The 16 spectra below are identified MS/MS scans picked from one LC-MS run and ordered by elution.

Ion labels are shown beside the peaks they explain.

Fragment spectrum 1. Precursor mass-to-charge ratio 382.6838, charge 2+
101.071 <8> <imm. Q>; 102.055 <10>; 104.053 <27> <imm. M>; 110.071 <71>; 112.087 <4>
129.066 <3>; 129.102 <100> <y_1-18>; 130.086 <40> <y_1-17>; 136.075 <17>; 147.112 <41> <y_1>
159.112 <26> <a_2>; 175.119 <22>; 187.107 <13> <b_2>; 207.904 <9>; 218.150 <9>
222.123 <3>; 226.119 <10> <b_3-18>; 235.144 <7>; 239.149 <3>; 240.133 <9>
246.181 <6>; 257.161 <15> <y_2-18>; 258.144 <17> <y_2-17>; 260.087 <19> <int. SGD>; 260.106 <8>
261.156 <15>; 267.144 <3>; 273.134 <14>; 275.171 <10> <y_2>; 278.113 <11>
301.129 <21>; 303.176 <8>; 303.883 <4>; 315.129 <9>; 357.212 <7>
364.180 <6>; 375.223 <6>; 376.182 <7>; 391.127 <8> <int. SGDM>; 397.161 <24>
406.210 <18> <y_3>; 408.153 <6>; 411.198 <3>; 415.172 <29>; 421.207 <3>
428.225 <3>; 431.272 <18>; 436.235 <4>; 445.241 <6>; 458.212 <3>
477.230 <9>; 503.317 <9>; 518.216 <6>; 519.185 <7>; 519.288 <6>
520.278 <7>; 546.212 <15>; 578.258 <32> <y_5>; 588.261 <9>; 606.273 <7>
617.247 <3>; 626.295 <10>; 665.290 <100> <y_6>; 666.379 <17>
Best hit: VSGDMQK
Confidence in the match: 99%

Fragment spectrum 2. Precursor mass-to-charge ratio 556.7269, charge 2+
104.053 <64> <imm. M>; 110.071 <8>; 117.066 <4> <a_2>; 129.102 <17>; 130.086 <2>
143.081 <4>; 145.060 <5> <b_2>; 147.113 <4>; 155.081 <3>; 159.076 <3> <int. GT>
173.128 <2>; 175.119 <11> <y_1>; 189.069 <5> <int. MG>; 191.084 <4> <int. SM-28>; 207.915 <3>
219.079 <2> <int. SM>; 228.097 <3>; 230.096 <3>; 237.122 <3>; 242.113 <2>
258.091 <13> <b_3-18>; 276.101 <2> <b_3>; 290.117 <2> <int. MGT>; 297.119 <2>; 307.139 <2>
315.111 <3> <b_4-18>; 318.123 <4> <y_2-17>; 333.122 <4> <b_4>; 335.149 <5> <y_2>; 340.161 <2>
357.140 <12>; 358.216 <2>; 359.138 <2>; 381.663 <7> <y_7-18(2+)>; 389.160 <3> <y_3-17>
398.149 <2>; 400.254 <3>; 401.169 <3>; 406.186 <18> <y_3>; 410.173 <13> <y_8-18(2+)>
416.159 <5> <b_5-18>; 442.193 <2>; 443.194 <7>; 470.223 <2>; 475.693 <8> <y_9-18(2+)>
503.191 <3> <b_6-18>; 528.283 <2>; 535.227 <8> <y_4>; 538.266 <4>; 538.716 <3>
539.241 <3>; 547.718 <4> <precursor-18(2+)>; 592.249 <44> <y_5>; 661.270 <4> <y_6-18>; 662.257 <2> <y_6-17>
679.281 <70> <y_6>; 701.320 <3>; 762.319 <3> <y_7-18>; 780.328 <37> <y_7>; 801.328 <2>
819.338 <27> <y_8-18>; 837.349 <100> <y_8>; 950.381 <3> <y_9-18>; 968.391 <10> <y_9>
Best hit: GSMGTSGEAC[+57.0215]R
Confidence in the match: 99%

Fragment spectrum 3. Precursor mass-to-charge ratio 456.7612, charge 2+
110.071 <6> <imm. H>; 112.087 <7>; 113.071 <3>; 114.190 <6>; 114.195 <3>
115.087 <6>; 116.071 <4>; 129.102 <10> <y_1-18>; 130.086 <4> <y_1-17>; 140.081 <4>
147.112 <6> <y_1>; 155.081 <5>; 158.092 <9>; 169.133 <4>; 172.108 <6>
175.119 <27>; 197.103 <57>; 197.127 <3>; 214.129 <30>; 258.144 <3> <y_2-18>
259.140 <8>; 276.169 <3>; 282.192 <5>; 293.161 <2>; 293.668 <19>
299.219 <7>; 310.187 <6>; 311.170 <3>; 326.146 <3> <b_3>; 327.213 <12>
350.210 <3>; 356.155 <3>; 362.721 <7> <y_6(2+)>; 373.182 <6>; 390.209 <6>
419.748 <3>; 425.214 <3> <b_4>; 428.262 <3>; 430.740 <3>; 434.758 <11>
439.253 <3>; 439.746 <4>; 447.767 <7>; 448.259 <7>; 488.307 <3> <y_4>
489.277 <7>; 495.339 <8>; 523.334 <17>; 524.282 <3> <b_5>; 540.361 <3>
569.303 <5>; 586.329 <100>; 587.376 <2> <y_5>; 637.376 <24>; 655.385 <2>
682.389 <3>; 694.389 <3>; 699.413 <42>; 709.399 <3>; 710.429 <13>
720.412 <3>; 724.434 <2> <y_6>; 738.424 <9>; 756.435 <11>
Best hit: STHVVLEK
Confidence in the match: 90%
Likely interfering peptide: GRIPVNTR (2+), giving y_1 175.119, b_2 214.129, y_2 276.169, b_3 327.213, y_3 390.209, y_4 489.277, b_5 523.334, y_5 586.329, b_6 637.376, y_6 699.413, b_7 738.424

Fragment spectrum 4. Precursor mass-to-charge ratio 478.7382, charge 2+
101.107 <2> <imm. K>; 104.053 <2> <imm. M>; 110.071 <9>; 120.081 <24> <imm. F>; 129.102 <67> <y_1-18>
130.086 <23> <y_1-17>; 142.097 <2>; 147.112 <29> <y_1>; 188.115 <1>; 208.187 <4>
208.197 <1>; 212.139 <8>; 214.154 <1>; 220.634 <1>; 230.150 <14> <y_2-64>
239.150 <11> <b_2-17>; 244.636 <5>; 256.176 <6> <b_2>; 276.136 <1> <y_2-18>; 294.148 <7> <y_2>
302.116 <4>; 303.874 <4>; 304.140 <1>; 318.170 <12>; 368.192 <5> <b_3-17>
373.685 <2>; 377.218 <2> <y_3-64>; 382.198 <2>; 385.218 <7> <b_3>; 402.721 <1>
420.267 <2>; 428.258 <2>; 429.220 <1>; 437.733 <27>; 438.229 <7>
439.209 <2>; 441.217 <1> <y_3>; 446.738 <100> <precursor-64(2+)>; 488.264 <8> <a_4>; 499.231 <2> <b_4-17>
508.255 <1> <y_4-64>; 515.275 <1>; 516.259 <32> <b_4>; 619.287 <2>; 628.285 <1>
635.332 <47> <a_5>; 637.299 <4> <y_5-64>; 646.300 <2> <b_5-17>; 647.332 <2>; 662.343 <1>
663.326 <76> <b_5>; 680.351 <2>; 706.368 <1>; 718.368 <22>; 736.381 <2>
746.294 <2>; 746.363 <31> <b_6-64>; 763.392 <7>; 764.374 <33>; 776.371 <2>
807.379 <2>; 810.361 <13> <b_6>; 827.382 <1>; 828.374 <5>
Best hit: VREMFM[+15.9949]K
Confidence in the match: 99%

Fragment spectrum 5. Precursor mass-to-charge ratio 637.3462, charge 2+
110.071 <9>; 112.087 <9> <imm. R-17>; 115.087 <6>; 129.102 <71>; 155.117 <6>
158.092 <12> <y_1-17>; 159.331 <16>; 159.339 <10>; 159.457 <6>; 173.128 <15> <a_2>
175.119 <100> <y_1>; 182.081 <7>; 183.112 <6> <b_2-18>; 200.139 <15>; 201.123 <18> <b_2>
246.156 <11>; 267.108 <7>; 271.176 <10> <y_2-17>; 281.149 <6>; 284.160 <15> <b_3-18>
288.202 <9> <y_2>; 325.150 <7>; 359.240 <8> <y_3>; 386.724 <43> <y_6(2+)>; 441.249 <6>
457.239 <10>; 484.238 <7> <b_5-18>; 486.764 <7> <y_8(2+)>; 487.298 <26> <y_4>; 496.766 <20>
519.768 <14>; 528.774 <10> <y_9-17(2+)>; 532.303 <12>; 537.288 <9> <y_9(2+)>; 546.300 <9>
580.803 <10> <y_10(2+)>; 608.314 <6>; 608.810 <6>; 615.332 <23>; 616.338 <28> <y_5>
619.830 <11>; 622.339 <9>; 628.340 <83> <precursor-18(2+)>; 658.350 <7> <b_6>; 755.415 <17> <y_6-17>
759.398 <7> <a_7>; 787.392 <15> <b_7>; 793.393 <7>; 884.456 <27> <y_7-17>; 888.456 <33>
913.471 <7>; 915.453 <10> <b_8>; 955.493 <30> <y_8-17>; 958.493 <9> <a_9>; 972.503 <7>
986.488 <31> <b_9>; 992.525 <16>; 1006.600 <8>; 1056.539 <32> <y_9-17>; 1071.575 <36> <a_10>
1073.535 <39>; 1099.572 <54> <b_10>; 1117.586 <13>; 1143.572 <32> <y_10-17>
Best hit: LSTAEREQALR
Confidence in the match: 99%

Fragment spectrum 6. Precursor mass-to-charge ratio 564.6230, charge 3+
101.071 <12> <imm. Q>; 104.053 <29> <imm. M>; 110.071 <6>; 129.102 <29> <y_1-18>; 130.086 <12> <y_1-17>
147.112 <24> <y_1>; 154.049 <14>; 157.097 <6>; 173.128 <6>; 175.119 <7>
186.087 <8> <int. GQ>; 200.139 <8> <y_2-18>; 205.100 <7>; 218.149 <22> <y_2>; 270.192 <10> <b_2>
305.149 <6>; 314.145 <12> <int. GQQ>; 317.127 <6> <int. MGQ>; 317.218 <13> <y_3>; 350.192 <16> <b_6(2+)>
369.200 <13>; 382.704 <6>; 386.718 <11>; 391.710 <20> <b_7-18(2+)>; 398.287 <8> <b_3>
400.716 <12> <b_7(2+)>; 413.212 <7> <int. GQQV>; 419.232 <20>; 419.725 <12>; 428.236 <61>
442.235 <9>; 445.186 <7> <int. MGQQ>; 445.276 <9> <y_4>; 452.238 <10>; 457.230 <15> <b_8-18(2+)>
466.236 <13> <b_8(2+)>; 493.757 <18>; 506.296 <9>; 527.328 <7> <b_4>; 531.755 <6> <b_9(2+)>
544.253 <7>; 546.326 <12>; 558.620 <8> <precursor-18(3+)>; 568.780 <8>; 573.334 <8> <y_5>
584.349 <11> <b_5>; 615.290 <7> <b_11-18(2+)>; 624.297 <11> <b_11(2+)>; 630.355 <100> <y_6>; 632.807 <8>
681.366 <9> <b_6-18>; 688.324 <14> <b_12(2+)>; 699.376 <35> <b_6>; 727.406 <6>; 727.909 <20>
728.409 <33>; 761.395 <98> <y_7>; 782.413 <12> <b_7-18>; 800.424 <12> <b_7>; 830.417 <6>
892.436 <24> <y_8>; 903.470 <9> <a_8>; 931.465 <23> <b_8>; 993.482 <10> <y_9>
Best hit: RLKEGDTMMGQQVAK
Confidence in the match: 99%

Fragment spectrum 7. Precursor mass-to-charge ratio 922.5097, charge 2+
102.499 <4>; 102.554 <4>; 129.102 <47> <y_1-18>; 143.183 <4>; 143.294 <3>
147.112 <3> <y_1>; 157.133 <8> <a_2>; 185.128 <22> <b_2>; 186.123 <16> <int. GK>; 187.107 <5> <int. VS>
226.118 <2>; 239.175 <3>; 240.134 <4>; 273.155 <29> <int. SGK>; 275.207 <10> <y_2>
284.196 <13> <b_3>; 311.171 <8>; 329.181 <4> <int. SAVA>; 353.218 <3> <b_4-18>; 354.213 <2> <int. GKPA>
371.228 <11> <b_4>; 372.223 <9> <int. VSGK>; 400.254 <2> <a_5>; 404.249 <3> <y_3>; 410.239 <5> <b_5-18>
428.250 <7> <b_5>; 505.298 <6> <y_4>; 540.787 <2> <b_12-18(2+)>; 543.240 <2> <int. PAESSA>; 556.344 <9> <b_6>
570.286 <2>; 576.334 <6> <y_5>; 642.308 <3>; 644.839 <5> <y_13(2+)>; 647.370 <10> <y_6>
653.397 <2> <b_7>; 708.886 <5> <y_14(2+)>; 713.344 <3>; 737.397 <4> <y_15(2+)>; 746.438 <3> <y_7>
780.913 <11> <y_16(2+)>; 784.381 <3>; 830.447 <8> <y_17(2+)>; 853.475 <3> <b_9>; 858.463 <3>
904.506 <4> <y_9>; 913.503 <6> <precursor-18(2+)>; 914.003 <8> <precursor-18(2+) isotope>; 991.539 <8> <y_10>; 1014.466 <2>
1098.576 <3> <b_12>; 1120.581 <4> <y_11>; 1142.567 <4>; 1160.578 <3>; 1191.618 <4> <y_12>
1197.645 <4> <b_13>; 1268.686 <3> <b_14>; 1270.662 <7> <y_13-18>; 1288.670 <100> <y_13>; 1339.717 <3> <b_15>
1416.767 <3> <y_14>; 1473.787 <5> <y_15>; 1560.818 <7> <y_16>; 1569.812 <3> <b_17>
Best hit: ALVSGKPAESSAVAATEKK
Confidence in the match: 99%

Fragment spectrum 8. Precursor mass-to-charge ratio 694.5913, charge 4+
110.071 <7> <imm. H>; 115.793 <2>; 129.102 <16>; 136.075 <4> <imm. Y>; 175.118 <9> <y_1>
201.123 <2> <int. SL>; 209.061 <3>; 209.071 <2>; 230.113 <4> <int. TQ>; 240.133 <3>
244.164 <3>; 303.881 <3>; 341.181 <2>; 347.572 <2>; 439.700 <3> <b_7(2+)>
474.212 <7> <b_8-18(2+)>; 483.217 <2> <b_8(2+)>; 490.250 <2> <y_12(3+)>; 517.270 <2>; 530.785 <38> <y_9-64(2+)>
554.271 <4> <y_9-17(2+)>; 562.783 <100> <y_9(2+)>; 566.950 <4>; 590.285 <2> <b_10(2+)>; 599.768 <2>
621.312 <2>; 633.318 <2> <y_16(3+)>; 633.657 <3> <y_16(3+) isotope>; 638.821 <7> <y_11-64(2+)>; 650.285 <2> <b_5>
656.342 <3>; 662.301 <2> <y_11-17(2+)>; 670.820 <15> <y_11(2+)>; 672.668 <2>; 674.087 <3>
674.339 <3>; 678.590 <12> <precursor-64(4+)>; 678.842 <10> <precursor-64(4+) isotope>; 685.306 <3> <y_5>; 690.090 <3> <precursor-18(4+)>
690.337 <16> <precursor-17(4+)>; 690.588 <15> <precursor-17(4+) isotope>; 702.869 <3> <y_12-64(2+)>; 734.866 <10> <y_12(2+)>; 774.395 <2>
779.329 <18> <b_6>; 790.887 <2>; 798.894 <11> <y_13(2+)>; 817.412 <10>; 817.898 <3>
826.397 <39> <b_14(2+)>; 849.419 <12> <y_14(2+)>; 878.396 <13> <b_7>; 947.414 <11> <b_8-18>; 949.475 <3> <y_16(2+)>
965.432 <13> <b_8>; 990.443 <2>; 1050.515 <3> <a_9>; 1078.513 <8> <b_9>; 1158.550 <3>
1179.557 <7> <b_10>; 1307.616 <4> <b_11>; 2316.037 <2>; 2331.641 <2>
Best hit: NRESYEVSLTQKTDPSVRPM[+15.9949]HER
Confidence in the match: 99%

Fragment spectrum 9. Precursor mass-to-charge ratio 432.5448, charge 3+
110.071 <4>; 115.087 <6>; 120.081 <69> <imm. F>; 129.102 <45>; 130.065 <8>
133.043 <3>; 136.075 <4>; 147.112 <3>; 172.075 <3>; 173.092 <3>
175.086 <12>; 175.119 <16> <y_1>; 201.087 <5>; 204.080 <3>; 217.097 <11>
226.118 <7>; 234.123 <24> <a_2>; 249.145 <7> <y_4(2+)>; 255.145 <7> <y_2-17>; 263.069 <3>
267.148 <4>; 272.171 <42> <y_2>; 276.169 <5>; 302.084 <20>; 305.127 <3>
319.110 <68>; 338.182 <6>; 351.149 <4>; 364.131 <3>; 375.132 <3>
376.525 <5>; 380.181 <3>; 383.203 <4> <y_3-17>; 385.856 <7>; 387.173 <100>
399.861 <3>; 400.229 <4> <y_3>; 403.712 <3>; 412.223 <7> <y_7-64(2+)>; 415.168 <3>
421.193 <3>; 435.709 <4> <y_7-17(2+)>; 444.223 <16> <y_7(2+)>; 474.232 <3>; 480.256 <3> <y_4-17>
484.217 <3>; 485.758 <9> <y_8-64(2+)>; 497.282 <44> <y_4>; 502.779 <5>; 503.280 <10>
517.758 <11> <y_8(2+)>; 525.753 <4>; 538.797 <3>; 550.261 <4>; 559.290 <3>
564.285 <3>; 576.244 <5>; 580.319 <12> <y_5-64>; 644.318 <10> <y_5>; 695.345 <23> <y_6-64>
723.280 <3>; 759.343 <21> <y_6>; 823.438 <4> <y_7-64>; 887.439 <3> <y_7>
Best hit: NFFKDM[+15.9949]PQPR
Confidence in the match: 99%

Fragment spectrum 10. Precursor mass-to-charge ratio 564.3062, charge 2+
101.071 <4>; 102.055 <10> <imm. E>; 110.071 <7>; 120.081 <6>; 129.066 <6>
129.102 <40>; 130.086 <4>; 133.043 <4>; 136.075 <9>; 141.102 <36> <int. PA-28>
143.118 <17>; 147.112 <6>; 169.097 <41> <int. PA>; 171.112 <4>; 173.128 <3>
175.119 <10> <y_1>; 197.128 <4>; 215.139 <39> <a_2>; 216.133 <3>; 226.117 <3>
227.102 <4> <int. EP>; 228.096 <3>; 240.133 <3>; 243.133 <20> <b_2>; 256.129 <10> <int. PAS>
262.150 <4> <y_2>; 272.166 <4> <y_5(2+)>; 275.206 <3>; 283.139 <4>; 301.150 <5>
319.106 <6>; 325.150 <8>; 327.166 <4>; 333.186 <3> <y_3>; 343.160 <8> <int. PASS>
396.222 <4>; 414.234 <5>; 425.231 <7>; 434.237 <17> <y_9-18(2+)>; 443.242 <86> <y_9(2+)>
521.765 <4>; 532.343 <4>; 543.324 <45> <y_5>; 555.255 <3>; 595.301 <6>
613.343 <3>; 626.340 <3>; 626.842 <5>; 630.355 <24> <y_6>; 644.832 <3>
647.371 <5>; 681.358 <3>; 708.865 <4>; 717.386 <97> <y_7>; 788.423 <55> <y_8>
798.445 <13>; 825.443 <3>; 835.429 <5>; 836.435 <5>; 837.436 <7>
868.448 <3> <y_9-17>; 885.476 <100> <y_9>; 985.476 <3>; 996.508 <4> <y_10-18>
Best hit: LEPASSPLASR
Confidence in the match: 99%

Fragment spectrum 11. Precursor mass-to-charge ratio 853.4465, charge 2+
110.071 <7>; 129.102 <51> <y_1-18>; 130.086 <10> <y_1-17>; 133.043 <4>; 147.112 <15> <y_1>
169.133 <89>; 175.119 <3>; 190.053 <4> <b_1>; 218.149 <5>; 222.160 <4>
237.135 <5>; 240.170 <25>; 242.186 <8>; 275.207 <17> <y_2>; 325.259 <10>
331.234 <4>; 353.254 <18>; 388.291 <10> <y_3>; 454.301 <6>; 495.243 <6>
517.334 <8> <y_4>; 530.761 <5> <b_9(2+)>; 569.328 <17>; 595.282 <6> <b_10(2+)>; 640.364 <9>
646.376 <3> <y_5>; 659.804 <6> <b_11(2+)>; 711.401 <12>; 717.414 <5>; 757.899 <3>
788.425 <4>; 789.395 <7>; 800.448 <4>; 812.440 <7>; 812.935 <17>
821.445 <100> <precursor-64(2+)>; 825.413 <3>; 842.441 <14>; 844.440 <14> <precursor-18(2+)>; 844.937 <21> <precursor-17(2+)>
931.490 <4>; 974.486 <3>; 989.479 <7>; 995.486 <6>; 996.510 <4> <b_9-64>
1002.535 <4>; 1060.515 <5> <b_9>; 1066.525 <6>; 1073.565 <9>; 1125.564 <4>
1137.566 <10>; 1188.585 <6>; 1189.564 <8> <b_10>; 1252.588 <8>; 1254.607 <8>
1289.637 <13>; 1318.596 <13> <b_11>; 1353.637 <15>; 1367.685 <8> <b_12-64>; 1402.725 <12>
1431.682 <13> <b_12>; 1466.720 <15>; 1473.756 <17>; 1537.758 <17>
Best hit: [+42.0106]-M[+15.9949]AVESRVTQEEIKK
Confidence in the match: 90%

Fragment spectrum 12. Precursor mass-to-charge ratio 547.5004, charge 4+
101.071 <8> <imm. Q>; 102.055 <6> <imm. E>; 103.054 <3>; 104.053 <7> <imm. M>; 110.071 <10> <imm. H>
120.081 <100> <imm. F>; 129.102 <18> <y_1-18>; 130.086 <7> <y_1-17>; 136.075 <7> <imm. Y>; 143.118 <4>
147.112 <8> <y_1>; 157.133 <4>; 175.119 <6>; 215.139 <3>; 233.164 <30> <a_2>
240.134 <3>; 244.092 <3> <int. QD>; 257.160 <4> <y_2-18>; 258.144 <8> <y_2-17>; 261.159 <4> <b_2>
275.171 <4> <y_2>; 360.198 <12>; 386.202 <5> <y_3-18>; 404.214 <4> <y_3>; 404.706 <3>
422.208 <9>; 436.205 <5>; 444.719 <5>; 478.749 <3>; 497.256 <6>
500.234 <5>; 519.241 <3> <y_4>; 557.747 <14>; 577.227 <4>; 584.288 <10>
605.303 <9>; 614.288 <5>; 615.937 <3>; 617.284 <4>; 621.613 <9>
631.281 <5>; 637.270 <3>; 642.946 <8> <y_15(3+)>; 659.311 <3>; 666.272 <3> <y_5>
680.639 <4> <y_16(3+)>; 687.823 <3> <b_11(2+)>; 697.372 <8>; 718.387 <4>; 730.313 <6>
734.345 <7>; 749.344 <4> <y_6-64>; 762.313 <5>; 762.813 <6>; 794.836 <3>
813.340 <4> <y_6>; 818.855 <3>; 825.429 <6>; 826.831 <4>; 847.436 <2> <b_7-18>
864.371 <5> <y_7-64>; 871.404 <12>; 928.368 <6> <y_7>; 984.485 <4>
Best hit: FLGLYRDEHQDFM[+15.9949]DEQK
Confidence in the match: 99%

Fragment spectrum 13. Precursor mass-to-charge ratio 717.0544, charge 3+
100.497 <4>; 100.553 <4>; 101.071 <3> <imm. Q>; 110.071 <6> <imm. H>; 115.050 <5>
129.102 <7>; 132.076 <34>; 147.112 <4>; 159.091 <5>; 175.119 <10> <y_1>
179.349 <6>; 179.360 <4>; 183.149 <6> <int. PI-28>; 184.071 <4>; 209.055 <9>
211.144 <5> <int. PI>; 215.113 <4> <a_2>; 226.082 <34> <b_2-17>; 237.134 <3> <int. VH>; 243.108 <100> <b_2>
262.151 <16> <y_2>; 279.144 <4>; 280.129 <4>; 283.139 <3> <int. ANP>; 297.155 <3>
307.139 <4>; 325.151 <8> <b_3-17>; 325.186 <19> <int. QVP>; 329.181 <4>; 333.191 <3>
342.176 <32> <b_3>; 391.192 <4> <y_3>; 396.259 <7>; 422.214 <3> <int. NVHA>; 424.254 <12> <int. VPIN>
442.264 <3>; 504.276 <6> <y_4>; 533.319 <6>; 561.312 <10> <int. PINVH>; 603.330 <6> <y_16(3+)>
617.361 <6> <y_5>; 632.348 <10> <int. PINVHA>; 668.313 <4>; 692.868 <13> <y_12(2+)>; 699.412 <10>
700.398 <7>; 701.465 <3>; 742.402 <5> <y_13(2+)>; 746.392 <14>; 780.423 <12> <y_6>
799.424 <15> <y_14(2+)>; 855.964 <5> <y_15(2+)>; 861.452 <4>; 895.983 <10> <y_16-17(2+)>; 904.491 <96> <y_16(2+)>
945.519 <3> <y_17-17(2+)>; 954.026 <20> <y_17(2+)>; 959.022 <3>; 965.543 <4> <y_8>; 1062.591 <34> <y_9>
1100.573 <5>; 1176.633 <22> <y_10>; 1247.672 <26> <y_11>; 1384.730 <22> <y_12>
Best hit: NQVPINVHANPGKYIIESR
Confidence in the match: 99%

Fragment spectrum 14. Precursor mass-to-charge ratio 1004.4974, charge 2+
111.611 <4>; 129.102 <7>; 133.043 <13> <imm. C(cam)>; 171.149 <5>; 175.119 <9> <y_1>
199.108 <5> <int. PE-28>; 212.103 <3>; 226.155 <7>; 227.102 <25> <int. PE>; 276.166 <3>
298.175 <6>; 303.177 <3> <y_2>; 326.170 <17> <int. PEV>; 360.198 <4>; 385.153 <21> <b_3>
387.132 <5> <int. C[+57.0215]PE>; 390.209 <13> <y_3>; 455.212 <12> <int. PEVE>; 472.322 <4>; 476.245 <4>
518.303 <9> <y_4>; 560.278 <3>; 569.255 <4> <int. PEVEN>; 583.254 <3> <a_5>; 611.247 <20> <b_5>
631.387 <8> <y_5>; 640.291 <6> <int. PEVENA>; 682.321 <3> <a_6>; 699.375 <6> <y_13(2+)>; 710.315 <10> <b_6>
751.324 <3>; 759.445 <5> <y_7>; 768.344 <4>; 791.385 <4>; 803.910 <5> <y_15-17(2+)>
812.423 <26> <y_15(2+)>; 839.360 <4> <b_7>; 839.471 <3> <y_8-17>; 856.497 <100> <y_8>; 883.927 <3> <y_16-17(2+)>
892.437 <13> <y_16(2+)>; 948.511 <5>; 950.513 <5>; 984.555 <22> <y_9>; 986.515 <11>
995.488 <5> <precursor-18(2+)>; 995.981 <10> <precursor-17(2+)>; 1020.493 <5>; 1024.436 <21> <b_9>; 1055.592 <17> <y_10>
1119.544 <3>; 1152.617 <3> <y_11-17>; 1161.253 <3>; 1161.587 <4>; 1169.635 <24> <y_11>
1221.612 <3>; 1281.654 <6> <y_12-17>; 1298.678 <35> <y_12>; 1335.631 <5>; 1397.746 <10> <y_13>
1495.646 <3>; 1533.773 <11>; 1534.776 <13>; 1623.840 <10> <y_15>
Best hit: [-17.0265]-QIC[+57.0215]PEVENAQPGALKSQR
Confidence in the match: 99%

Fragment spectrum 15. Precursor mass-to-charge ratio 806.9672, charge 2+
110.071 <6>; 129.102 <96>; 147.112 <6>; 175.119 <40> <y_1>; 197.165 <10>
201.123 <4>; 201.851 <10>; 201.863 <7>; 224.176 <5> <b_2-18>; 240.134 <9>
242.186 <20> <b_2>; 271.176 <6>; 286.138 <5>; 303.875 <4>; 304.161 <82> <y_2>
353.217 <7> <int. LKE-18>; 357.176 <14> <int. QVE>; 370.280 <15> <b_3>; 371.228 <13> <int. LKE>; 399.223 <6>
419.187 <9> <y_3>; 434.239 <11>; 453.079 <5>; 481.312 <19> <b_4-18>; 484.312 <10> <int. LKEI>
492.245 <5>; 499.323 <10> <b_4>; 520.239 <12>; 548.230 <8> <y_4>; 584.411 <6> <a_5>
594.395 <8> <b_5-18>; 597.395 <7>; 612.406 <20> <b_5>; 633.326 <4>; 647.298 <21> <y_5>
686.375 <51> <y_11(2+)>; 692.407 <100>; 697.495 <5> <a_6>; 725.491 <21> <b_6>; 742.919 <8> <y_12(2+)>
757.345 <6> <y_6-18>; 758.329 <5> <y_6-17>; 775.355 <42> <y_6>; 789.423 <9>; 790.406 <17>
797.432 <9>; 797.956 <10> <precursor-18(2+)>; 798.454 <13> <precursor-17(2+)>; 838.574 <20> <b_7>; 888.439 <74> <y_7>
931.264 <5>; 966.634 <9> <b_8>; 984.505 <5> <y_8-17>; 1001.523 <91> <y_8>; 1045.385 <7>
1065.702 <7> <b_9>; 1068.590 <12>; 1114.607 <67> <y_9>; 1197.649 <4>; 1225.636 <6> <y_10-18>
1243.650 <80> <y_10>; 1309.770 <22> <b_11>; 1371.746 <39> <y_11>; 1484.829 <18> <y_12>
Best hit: KLKEILLQVEDER
Confidence in the match: 99%

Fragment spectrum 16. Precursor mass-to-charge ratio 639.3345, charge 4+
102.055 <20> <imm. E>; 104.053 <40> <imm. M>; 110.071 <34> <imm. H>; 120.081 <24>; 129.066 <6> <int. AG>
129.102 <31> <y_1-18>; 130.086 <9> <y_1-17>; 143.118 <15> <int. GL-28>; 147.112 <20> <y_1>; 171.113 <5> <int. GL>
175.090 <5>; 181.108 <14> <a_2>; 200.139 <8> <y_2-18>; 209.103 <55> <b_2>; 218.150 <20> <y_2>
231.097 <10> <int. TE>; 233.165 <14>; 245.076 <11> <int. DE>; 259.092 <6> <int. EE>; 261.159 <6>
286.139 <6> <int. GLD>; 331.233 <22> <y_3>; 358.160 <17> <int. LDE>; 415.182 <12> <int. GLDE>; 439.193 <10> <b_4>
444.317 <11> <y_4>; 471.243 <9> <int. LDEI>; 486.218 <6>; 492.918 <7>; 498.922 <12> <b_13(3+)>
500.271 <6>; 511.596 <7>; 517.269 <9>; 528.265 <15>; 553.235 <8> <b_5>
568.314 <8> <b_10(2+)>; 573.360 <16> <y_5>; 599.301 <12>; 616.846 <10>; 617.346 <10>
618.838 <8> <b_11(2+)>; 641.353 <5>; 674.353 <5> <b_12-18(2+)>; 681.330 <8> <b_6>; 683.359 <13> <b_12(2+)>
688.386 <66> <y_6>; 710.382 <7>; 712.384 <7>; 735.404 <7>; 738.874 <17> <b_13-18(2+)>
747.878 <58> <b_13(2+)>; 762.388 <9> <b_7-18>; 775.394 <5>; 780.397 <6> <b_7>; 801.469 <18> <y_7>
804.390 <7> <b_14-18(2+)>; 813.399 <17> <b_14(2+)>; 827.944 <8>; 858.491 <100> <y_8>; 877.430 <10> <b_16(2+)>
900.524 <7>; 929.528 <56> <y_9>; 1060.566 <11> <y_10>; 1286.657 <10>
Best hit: HATENKVKNLTEEMAGLDEIIAK
Confidence in the match: 99%

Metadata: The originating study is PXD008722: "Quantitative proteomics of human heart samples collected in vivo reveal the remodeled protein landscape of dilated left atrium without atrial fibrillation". Source organism: Homo sapiens. Conditions of this sample: material: right atrium biopsy; clinical group: mitral valve regurgitation; fraction: 3. Protein digestion was performed with trypsin. Instrument = Q Exactive; fragmentation = HCD.